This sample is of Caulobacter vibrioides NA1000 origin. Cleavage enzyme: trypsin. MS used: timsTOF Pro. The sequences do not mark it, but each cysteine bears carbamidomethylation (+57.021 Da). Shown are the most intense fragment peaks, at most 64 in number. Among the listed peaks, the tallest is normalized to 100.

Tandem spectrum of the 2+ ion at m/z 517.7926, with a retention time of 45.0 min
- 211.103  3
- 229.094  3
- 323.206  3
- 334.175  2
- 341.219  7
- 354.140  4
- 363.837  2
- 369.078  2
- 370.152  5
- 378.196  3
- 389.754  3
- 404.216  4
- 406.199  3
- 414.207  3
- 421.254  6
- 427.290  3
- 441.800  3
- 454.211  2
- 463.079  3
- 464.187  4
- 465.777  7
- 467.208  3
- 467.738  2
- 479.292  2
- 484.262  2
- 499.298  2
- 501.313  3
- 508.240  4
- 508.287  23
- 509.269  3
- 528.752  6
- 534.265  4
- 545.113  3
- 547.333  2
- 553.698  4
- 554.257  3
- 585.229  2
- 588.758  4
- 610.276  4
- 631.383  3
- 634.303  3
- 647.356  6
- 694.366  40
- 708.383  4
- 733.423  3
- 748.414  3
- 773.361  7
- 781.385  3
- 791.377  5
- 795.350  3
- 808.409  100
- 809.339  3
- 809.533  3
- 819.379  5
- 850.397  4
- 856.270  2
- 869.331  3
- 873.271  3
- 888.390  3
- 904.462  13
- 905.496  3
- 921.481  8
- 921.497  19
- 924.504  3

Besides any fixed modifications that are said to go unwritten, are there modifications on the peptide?
No modifications to list.

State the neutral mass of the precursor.
Subtract 1.00728 from the m/z and multiply the result by 2: 1033.571 Da.

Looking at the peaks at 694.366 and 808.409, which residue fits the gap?
A residue mass of 114.043, that of asparagine (N), matches the observed gap of 114.043.

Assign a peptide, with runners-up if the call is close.
ILNWSFVR
Certainty: firm

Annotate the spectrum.
808.409 → y_6
694.366 → y_5
508.287 → y_4
921.497 → y_7
904.462 → y_7-NH3
341.219 → b_3
421.254 → y_3
791.377 → y_6-NH3
323.206 → b_3-H2O
334.175 → int(SFV)

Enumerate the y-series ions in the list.
y3, y4, y5, y6 and y7.

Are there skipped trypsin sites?
There are none.

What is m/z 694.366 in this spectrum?
m/z 694.366 is assigned as y_5, that is, the last 5 residues (WSFVR), charge 1+.

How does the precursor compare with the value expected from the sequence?
The m/z calculates to 517.7927, so the error is -0.2 ppm.